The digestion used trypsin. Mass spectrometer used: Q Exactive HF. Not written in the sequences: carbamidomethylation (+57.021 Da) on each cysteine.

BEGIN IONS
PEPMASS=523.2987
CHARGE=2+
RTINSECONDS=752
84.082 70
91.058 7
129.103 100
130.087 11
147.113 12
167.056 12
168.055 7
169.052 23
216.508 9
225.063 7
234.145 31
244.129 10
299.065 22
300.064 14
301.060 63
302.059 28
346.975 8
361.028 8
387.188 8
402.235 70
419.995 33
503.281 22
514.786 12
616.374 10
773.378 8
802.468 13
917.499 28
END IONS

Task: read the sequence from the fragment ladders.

The neutral mass of the precursor (m/z 523.2987, 2+) is 1044.583 Da.

y ladder, starting at 19.018 for water plus a proton, read from the C-terminus:
y1 147.113: +128.095 = K
y2 234.145: +87.032 = S
y4 402.235: +168.090 = a gap that may be A + P (this step gives no order)
y5 503.281: +101.046 = T
y6 616.374: +113.093 = L/I
y 802.468: +186.094 = a gap that may be W, or S + V (this step gives no order)
y 917.499: +115.031 = D
Remaining mass between the last y ion and MH+: 128.09 = K

From these steps alone: KD[186.094 Da]LT[168.090 Da]SK. L is written for L/I.

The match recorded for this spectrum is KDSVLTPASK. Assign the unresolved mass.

Gap 186.094 -> SV (186.100)
Gap 168.090 -> PA (168.090)
Total: 1044.582 Da calculated, 1044.583 Da from the precursor.

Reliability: 99%
Identified fragments:
147.113	y1
234.145	y2
402.235	y4
503.281	y5
616.374	y6
802.468	y8
917.499	y9
244.129	b2
129.103	y1-H2O
130.087	y1-NH3
514.786	precursor-NH3^2+
84.082	Imm-K-NH3